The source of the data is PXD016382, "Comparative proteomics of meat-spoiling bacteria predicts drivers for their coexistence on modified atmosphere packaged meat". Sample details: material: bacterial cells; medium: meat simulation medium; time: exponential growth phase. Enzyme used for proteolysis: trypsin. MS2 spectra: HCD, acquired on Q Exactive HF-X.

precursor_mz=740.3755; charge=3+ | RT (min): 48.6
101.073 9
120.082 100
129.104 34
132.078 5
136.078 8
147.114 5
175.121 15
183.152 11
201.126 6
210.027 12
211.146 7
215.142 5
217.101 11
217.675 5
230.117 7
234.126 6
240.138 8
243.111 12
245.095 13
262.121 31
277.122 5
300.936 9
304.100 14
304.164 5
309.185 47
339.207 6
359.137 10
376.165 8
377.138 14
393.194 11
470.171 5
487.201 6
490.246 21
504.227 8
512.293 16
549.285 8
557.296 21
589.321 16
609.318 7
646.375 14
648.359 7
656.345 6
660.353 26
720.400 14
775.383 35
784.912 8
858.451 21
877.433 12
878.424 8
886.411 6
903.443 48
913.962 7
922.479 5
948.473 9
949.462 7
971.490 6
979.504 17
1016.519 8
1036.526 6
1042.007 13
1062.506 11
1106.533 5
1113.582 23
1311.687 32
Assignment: FNNQFEKPTPIQDAVWER
Chance of being right: 99%
Mods: none | Chemical formula: C101H147N27O30 | Precursor mass error: +10.8 ppm | Cleavages seen: 16 of 17 | Source protein: DEAD/DEAH box helicase (KII88_08825, A0AB35G1P2) | Position in protein: 11-28 | Organism: Leuconostoc gelidum | Neutral mass: 2218.105 Da | Order not shown by the fragments: P8-T9
Fragment ions:
101.073,Imm-Q
120.082,Imm-F
175.121,y1+
183.152,internal PI-CO
211.146,internal PI
234.126,a2+
243.111,internal NQ
245.095,b2-NH3+
262.121,b2+
277.122,internal FE
304.164,y2+
339.207,internal PIQ
359.137,b3-NH3+
376.165,b3+
487.201,b4-NH3+
490.246,y3+
504.227,b4+
557.296,y9++
589.321,y4+
656.345,y11++
660.353,y5+
720.400,y12++
775.383,y6+
784.912,y13++
858.451,y14++
886.411,y7-NH3+
903.443,y7+
913.962,y15-NH3++
922.479,y15++
979.504,y16++
1016.519,y8+
1036.526,y17++
1106.533,b9+
1113.582,y9+
1311.687,y11+